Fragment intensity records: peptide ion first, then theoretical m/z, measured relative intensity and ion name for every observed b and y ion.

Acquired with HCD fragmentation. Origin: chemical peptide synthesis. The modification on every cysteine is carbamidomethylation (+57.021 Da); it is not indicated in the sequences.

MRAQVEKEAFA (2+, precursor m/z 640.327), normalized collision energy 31
237.123|40 "y2"
288.149|8 "b2"
308.160|6 "y3"
359.186|4 "b3"
422.229|6 "b7(2+)"
437.203|4 "y4"
486.750|57 "b8(2+)"
487.245|38 "b4"
522.269|100 "b9(2+)"
565.298|11 "y5"
586.313|32 "b5"
595.803|51 "b10(2+)"
694.341|4 "y6"
715.356|64 "b6"
843.451|29 "b7"
972.493|28 "b8"
1043.530|19 "b9"

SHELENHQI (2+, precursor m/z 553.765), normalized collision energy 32
132.102|5 "y1"
225.098|100 "b2"
260.160|8 "y2"
354.141|36 "b3"
397.219|11 "y3"
424.188|15 "b7(2+)"
467.225|8 "b4"
488.218|19 "b8(2+)"
510.249|9 "y8(2+)"
511.262|10 "y4"
596.267|7 "b5"
640.305|13 "y5"
710.310|16 "b6"
753.389|18 "y6"
847.369|24 "b7"
882.432|32 "y7"

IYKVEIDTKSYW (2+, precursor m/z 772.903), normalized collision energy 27
205.097|35 "y1"
277.155|16 "b2"
368.160|24 "y2"
405.250|19 "b3"
504.318|43 "b4"
633.361|22 "b5"
634.830|100 "y10(2+)"
670.858|32 "b11(2+)"
746.445|19 "b6"
799.362|22 "y6"
912.446|30 "y7"
1041.489|65 "y8"
1090.614|16 "b9"
1140.557|54 "y9"
1268.652|19 "y10"

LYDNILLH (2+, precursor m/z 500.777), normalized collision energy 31
156.077|100 "y1"
269.161|58 "y2"
277.155|21 "b2"
382.245|46 "y3"
495.329|16 "y4"
506.225|14 "b4"
609.372|32 "y5"
724.399|98 "y6"
732.393|12 "b6"
887.462|65 "y7"

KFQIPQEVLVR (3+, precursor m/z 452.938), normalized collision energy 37
175.119|75 "y1"
194.139|1 "y3(2+)"
202.618|2 "b3(2+)"
274.187|37 "y2"
276.171|14 "b2"
307.687|1 "b5(2+)"
308.195|1 "y5(2+)"
387.271|98 "y3"
404.229|44 "b3"
420.751|9 "y7(2+)"
486.340|92 "y4"
517.313|84 "b4"
614.366|9 "b5"
615.382|100 "y5"
742.425|8 "b6"
743.441|37 "y6"
840.494|12 "y7"
871.467|5 "b7"

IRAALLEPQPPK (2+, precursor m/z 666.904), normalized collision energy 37
147.113|9 "y1"
244.166|53 "y2"
270.192|3 "b2"
319.721|1 "b6(2+)"
341.218|100 "y3"
384.242|2 "b7(2+)"
412.267|2 "b4"
432.769|1 "b8(2+)"
525.351|8 "b5"
566.330|3 "y5"
638.435|13 "b6"
767.477|64 "b7"
864.530|4 "b8"
992.589|51 "b9"

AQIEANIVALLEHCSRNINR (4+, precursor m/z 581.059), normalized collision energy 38
175.119|18 "y1"
200.103|52 "b2"
289.162|2 "y2"
313.187|5 "b3"
402.246|1 "y3"
442.230|1 "b4"
460.230|2 "y7(2+)"
513.267|1 "b5"
516.289|5 "y4"
528.759|31 "y8(2+)"
593.281|21 "y9(2+)"
627.310|5 "b6"
649.823|27 "y10(2+)"
706.365|34 "y11(2+)"
740.394|5 "b7"
741.883|100 "y12(2+)"
791.418|83 "y13(2+)"
839.462|4 "b8"
847.960|15 "y14(2+)"
904.981|16 "y15(2+)"
940.500|21 "y16(2+)"
1005.021|9 "y17(2+)"

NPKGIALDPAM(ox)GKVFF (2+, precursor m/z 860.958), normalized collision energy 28
166.086|3 "y1"
212.103|12 "b2"
313.155|12 "y2"
340.198|29 "b3"
397.219|27 "b4"
412.223|3 "y3"
453.756|3 "b9(2+)"
489.274|5 "b10(2+)"
510.303|46 "b5"
540.318|5 "y4"
562.792|5 "b11(2+)"
581.341|27 "b6"
597.340|15 "y5"
655.350|24 "b13(2+)"
694.425|36 "b7"
704.884|88 "b14(2+)"
744.375|8 "y6"
755.410|53 "y14(2+)"
778.419|42 "b15(2+)"
803.937|27 "y15(2+)"
809.452|100 "b8"
906.504|2 "b9"
912.465|98 "y8"
977.541|14 "b10"
1027.492|17 "y9"
1124.577|10 "b11"
1140.576|12 "y10"
1181.598|7 "b12"
1211.613|25 "y11"
1309.693|3 "b13"
1324.697|5 "y12"
1381.718|25 "y13"
1509.813|5 "y14"

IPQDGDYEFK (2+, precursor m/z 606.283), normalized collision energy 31
147.113|7 "y1"
211.144|4 "b2"
294.181|18 "y2"
423.224|3 "y3"
454.230|2 "b4"
501.214|2 "y8(2+)"
549.741|100 "y9(2+)"
586.287|10 "y4"
626.278|2 "b6"
701.314|1 "y5"
758.336|7 "y6"
873.362|25 "y7"
918.384|3 "b8"
1001.421|13 "y8"
1098.474|10 "y9"